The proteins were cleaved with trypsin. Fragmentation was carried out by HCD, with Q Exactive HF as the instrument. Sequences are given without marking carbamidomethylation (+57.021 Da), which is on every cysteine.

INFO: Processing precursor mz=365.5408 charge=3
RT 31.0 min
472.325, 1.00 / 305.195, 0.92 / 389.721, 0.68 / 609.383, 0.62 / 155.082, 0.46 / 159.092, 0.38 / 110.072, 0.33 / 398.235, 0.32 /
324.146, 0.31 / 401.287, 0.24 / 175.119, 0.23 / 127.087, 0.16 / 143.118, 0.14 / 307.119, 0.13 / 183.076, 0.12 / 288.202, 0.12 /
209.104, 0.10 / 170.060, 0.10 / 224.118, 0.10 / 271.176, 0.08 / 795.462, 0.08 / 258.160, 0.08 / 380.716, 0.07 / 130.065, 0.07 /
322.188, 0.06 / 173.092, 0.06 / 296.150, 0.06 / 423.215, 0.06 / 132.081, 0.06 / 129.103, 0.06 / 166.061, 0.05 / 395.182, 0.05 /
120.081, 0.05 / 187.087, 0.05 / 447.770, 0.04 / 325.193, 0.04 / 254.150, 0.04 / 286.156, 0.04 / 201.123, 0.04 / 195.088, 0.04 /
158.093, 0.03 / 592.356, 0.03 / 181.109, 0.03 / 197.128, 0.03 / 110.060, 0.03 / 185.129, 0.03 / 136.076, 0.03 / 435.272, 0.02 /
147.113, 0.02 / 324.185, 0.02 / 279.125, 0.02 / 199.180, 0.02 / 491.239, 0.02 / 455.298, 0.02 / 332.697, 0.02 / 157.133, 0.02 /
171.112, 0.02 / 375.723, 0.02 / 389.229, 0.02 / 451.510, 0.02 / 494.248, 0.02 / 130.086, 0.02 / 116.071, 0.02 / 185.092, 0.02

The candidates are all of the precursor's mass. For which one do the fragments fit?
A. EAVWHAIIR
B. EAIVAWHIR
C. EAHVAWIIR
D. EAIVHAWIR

Final answer: A, EAVWHAIIR. Matches among the b and y ions: 9 for A, 3 for B, 4 for C and 3 for D.

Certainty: very high
Peak identities:
110.072 → H immonium
143.118 → internal AV-CO
157.133 → internal AI-CO
158.093 → y1-NH3
159.092 → W immonium
171.112 → internal AV
173.092 → a2
175.119 → y1
181.109 → internal HA-CO
183.076 → b2-H2O
185.129 → internal AI
209.104 → internal HA
258.160 → internal VW-CO
271.176 → y2-NH3
286.156 → internal VW
288.202 → y2
296.150 → internal WH-CO
305.195 → y5^2+
322.188 → internal HAI
324.146 → internal WH
389.721 → y6-NH3^2+
395.182 → internal WHA
398.235 → y6^2+
401.287 → y3
423.215 → internal VWH
435.272 → internal HAII
447.770 → y7^2+
455.298 → y4-NH3
472.325 → y4
494.248 → internal AVWH
592.356 → y5-NH3
609.383 → y5
795.462 → y6